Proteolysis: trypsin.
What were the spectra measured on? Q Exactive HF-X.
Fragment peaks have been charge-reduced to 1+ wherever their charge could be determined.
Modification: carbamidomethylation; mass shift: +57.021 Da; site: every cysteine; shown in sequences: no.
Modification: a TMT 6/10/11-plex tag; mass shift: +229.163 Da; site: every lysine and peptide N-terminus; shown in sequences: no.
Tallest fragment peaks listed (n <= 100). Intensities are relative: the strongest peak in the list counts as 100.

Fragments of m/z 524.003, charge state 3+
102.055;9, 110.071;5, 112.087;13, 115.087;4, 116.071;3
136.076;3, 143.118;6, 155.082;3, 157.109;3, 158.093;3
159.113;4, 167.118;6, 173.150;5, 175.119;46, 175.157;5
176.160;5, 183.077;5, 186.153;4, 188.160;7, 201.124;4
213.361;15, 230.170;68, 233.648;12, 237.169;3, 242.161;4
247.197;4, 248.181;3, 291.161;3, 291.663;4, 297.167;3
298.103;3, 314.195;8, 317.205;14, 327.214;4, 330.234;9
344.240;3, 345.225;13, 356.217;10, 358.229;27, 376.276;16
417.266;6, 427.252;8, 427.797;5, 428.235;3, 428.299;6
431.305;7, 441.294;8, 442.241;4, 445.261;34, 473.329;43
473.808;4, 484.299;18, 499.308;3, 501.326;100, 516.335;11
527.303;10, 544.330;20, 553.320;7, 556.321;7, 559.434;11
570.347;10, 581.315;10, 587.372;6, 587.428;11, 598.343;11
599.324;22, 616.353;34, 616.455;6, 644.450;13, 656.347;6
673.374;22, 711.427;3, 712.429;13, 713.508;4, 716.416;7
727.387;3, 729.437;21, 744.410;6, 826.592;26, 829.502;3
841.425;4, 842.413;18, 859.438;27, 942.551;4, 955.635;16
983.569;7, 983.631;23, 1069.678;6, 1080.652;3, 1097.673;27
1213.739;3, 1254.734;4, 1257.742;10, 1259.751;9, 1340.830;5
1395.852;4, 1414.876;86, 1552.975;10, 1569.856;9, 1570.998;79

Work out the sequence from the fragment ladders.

The uncharged mass of the precursor at m/z 524.003 (3+) is 1568.987 Da.

y ions: C-terminus first, starting mass water plus a proton (19.018):
y1 376.276: +357.258 = K(+229.16)
y2 473.329: +97.053 = P
y3 587.372: +114.043 = N
y4 716.416: +129.044 = E
y5 829.502: +113.086 = L/I
y7 983.569: +154.067 = a gap, perhaps G + P
End of the y ladder to MH+: 586.43 = K(+229.16) with the terminal +229.16

b ladder as read from the N-terminus, with a proton (1.007) as the base:
b1 587.428: +586.421 = K(+229.16) with the terminal +229.16
b2 644.450: +57.022 = G
b(n) 983.631: +339.181 = residues left unassigned
b(n) 1097.673: +114.042 = N
The gap from the last b ion to the whole peptide (MH+, less water) is 454.31, which corresponds to a gap, perhaps K(+229.16) + P

Across the two ladders, b 644.450 to the complement of y 829.502: 97.05 = P

With a calculated mass of 1568.986 Da, KGPLENPK is the matched peptide. The ladders do not distinguish L from I.

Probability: 99%
Annotation:
- 102.055: imm E
- 230.170: whole tag
- 237.169: y2(2+)
- 376.276: y1
- 427.797: b4(2+)
- 473.329: y2
- 559.434: a1
- 570.347: y3-NH3
- 587.372: y3
- 587.428: b1
- 616.455: a2
- 644.450: b2
- 713.508: a3
- 716.416: y4
- 829.502: y5
- 955.635: a5
- 983.569: y7
- 983.631: b5
- 1069.678: a6
- 1080.652: b6-NH3
- 1097.673: b6